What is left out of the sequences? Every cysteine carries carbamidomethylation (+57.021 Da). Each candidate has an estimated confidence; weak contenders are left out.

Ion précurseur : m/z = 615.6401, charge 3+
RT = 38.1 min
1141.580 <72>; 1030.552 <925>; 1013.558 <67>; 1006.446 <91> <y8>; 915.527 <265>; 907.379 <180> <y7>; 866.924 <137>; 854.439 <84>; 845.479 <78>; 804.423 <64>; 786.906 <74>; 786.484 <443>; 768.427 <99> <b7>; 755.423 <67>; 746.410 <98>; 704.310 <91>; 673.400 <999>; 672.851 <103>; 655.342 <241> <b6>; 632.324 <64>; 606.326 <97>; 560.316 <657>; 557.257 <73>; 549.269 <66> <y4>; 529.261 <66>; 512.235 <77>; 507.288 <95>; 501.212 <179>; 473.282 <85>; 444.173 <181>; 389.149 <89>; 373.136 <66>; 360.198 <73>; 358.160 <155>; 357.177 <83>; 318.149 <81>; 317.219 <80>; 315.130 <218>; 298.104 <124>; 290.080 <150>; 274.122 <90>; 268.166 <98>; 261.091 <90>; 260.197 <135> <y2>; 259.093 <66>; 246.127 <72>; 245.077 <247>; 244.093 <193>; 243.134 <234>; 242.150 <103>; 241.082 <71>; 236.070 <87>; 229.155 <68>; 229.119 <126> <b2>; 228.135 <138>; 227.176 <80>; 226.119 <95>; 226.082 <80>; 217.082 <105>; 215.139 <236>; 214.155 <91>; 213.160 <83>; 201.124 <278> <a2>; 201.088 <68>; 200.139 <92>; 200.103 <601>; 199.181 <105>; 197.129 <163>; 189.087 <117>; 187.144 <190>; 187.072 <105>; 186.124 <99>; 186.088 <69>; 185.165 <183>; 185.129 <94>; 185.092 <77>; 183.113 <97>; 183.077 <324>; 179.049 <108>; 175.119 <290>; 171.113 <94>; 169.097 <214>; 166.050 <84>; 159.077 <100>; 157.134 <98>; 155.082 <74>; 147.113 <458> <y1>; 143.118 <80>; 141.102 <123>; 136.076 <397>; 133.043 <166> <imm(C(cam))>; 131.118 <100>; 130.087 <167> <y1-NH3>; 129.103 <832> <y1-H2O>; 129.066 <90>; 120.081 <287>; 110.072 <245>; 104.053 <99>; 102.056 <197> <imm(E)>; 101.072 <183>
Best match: DLKPSNIAVNEDCELK
ID confidence: 90%
Lower-ranked matches: -
Modifications: only the fixed ones; Elemental formula: C77H129N21O29S; Explained intensity: 18%; Bond coverage: 8 of 15; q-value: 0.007; Order not shown by the fragments: D1-L2, K3-N6, N10-D12, C13-E14

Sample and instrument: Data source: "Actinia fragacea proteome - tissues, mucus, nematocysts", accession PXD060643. This one is from Actinia fragacea. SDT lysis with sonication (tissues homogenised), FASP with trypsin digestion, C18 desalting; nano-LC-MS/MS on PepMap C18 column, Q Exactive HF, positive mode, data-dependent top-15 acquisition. Sample details: extract: SDT buffer protein extract, trypsin digest. Enzyme: trypsin. Acquisition: HCD on Q Exactive HF.